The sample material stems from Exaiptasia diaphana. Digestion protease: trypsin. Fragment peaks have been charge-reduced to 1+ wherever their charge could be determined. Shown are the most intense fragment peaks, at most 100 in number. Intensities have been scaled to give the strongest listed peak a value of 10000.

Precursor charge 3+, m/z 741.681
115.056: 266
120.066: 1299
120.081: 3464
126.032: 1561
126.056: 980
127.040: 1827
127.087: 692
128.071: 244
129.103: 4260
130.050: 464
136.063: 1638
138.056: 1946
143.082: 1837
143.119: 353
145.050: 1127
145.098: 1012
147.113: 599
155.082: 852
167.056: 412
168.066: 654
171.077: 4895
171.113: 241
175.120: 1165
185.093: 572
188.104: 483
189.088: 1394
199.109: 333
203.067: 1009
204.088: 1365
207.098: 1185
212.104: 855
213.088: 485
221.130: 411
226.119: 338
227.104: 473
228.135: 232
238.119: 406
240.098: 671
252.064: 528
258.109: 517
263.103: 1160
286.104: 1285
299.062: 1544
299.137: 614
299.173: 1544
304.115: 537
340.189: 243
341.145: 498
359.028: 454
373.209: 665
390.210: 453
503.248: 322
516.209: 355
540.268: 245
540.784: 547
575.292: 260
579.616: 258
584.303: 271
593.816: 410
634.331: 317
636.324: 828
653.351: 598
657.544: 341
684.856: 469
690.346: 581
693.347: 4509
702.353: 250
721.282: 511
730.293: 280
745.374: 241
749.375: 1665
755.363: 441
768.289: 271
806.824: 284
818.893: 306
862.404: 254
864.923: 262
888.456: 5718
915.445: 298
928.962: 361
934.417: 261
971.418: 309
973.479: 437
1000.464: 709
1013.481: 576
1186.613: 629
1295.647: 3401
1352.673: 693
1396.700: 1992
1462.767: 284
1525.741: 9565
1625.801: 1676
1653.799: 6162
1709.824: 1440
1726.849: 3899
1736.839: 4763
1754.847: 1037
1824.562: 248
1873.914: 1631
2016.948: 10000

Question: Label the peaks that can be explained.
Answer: 120.066 y1 | 207.098 y2 | 653.351 b5 | 540.784 b9 2+ | 584.303 b10 2+ | 1295.647 b11 | 1396.700 b12 | 1525.741 b13 | 1653.799 b14 | 1754.847 b15 | 2016.948 b17 | 189.088 y2-H2O | 304.115 y3-H2O | 636.324 b5-NH3 | 575.292 b10-H2O 2+ | 690.346 b12-NH3 2+ | 818.893 b14-NH3 2+ | 1736.839 b15-H2O | 1000.464 b17-NH3 2+ | 1625.801 a14 | 1726.849 a15 | 120.081 F immonium

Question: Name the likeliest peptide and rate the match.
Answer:
#1 NRRPEPTTQSQTEQTFDST, probability 99%

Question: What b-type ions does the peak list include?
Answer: b5, b9, b10, b11, b12, b13, b14, b15 and b17.

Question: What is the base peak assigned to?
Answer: The ion b17 gives the peak at m/z 2016.948; it corresponds to the first 17 residues (NRRPEPTTQSQTEQTFD), charge 1+.

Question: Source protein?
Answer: DUF4605 domain-containing protein (A0A913XS93), residues 24 to 42.

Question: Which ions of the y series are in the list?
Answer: y1 and y2.